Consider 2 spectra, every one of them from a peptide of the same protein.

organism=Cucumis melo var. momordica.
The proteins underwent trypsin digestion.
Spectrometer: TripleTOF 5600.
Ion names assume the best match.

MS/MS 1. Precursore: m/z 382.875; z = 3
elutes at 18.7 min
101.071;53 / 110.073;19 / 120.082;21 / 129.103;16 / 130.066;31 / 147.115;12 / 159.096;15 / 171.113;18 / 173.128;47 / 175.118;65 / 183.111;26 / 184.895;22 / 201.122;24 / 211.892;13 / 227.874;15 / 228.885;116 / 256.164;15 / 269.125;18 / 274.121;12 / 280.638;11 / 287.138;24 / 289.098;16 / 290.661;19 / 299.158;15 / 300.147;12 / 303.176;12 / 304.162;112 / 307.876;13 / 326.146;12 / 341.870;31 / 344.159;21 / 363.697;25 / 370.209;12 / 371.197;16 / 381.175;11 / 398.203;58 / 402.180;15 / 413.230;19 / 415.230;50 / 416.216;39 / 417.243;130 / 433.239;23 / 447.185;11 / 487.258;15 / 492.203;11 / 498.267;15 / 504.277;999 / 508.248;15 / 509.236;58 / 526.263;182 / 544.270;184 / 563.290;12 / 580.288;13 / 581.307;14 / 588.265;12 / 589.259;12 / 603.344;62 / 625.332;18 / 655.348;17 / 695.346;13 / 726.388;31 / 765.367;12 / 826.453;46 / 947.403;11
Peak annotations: 175.118 (y1), 304.162 (y2), 417.243 (y3), 504.277 (y4), 603.344 (y5), 201.122 (b2), 416.216 (b4), 544.270 (b5), 287.138 (y2-NH3), 183.111 (b2-H2O), 398.203 (b4-H2O), 526.263 (b5-H2O), 625.332 (b6-H2O), 173.128 (a2), 101.071 (immonium Q)
Top candidate: TVTNQVSLER (almost certain, 99%)

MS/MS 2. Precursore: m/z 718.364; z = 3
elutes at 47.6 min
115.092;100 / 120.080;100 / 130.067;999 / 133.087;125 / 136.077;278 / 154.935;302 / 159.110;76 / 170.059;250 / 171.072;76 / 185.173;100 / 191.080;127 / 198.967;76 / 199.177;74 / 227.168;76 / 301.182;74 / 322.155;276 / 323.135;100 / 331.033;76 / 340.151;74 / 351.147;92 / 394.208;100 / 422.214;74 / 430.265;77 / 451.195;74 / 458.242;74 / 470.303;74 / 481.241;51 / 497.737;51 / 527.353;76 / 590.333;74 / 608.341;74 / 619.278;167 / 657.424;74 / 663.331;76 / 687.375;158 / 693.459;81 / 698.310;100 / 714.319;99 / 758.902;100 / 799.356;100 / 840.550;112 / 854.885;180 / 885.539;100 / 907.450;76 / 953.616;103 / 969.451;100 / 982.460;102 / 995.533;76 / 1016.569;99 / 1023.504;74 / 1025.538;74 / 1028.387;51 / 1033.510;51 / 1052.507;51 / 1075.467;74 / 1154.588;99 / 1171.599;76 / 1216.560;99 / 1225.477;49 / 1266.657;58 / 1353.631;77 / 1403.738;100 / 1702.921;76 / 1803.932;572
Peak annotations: 301.182 (y3), 687.375 (y7), 1266.657 (y12), 1403.738 (y13), 758.902 (y14++), 1702.921 (y15), 1803.932 (y16), 451.195 (b3), 1216.560 (b9), 1353.631 (b10), 619.278 (b4-H2O), 322.155 (a2), 136.077 (immonium Y)
Top candidate: YWTWIHITDHITAVDGPK (almost certain, 99%)

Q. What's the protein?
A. Dimeric phloem specific lectin PP2 (E5676_scaffold302G00020, A0A5D3CK31).

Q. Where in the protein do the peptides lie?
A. YWTWIHITDHITAVDGPK (87-104), TVTNQVSLER (158-167).

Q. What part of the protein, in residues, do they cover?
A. Of the 233 residues in the protein, the peptides cover 28, or 12%.